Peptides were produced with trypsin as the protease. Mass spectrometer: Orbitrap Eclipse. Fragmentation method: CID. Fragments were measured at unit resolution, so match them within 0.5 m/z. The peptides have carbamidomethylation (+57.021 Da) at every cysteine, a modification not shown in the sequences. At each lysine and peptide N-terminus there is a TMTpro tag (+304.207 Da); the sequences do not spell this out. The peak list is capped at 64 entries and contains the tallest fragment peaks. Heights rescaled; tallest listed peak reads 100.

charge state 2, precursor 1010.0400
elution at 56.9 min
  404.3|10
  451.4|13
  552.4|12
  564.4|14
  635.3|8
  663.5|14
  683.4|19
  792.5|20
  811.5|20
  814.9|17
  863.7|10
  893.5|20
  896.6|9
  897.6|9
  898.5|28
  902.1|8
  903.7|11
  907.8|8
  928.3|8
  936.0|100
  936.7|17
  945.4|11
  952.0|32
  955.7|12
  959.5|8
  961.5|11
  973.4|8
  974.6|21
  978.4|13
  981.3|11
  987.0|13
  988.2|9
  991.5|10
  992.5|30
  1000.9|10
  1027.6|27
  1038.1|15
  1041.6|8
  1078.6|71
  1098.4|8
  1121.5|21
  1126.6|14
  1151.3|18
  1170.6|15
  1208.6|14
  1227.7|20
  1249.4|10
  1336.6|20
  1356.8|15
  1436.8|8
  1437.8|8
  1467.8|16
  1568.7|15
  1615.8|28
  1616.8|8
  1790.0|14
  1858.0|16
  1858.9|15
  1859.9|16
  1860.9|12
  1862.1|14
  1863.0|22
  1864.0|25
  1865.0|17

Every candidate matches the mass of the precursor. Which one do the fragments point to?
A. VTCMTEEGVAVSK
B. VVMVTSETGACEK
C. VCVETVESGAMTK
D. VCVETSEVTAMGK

Answer: C
Matched ions (b and y): 5 for A, 8 for B, 21 for C and 13 for D.

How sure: 99%
Peak assignments:
b6+	992.5
y12+	1615.8
y6+	898.5
y7+	1027.6
b7+	1121.5
b6-H2O+	974.6
b10+	1336.6
y5+	811.5
b4+	792.5
y9+	1227.7
b5+	893.5
y3+	683.4
b11+	1467.8
y10+	1356.8
b12+	1568.7
b8+	1208.6
b2+	564.4
y8+	1126.6
b3+	663.5
y1+	451.4
y2+	552.4
b1+	404.3
y12+ iso1	1616.8